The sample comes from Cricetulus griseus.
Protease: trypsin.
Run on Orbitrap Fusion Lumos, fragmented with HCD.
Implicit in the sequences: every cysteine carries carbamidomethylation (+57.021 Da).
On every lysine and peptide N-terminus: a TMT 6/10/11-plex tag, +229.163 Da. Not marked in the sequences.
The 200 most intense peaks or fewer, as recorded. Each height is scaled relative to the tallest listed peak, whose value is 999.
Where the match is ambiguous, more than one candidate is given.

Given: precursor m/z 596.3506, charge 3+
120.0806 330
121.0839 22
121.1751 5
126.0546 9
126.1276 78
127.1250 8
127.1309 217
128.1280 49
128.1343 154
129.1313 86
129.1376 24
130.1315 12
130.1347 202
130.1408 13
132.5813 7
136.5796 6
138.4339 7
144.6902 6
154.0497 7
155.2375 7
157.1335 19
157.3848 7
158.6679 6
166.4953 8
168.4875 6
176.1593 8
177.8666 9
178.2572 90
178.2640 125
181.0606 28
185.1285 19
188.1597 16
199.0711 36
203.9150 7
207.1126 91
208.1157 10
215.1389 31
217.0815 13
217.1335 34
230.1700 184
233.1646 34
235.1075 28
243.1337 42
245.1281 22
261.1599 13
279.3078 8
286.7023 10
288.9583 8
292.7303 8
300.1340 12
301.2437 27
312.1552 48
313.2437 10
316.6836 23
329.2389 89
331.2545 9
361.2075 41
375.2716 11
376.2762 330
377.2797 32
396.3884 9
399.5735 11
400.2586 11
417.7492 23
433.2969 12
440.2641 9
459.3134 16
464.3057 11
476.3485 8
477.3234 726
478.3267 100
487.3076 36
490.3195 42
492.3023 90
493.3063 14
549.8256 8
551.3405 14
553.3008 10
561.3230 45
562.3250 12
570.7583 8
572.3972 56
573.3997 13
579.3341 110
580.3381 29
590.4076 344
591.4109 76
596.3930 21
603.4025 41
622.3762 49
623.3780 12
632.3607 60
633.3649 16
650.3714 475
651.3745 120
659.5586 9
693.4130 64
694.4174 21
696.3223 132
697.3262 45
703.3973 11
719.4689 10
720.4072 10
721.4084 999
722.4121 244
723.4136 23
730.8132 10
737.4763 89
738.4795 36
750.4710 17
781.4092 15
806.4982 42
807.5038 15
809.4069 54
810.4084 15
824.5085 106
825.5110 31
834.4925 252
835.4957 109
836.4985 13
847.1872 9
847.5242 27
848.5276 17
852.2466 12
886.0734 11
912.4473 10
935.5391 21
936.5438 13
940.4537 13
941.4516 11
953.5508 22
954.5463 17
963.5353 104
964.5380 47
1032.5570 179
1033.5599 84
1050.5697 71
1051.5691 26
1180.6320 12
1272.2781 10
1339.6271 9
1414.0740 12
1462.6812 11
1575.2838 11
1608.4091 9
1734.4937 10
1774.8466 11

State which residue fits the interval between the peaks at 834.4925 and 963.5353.
For a gap of 129.0428, the match is glutamate (E), with residue mass 129.0426.

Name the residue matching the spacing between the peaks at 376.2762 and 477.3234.
The residue mass of threonine (T) is 101.0477, which matches the gap of 101.0472.

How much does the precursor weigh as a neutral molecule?
The calculation (m/z − 1.00728) × 3 returns 1786.030 Da.

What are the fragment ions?
376.2762 y1+ +K, 477.3234 y2+ +T, 590.4076 y3+ +L, 737.4763 y4+ +F, 824.5085 y5+ +S, 953.5508 y6+ +E, 329.2389 b1+ +V, 492.3023 b2+ +Y, 579.3341 b3+ +S, 650.3714 b4+ +A, 721.4084 b5+ +A, 834.4925 b6+ +L, 963.5353 b7+ +E, 1050.5697 b8+ +S, 459.3134 y2-H2O+, 572.3972 y3-H2O+, 286.7023 y3-H2O++, 719.4689 y4-H2O+, 806.4982 y5-H2O+, 935.5391 y6-H2O+, 561.3230 b3-H2O+, 632.3607 b4-H2O+, 703.3973 b5-H2O+, 1032.5570 b8-H2O+, 301.2437 a1+, 464.3057 a2+, 551.3405 a3+, 622.3762 a4+, 693.4130 a5+, 157.1335 AL-CO internal, 185.1285 AL internal, 199.0711 ES-H2O internal, 207.1126 SF-CO internal, 215.1389 LT internal, 217.0815 ES internal, 233.1646 FL-CO internal, 235.1075 SF internal, 243.1337 LE internal, 261.1599 FL internal, 120.0806 imm F, 230.1700 intact tag, 126.1276 tag reporter, 127.1250 tag reporter, 127.1309 tag reporter, 128.1280 tag reporter, 128.1343 tag reporter, 129.1313 tag reporter, 129.1376 tag reporter, 130.1315 tag reporter, 130.1347 tag reporter, 130.1408 tag reporter, 121.0839 imm F iso1, 208.1157 SF-CO internal iso1, 377.2797 y1+ iso1, 478.3267 y2+ iso1, 493.3063 b2+ iso1, 562.3250 b3-H2O+ iso1, 573.3997 y3-H2O+ iso1, 580.3381 b3+ iso1, 591.4109 y3+ iso1, 623.3780 a4+ iso1, 633.3649 b4-H2O+ iso1, 651.3745 b4+ iso1, 694.4174 a5+ iso1, 722.4121 b5+ iso1, 723.4136 b5+ iso2, 738.4795 y4+ iso1, 807.5038 y5-H2O+ iso1, 825.5110 y5+ iso1, 835.4957 b6+ iso1, 836.4985 b6+ iso2, 936.5438 y6-H2O+ iso1, 954.5463 y6+ iso1, 964.5380 b7+ iso1, 1033.5599 b8-H2O+ iso1, 1051.5691 b8+ iso1

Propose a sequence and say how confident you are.
VYSAALESFLTK
Probability: 99%

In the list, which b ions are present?
b1, b2, b3, b4, b5, b6, b7 and b8.

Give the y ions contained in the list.
y1, y2, y3, y4, y5 and y6.